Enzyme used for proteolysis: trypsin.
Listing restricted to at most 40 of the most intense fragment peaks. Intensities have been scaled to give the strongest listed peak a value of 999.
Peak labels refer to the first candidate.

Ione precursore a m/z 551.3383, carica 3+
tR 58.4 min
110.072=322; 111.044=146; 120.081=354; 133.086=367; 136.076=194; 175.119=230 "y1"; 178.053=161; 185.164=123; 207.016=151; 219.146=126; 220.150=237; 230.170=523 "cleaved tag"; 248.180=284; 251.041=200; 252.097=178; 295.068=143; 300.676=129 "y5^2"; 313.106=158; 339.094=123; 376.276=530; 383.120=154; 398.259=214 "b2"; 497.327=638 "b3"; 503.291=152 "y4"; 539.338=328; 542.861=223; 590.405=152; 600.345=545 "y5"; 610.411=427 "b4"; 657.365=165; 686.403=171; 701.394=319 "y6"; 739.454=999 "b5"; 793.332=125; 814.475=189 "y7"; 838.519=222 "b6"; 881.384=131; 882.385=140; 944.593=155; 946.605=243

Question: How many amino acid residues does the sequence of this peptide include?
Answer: Peptide length = 13 residues.

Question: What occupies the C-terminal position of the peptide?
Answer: Residue: arginine (R).

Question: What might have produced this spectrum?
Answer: [TMT6plex]-PAVLEVITPTQVR
Posterior probability: 0.99

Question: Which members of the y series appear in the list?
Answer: y1, y4, y5, y6 and y7.

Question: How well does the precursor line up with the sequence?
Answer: The expected m/z is 551.3363, making the error +3.6 ppm.

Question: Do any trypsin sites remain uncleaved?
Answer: The peptide contains none.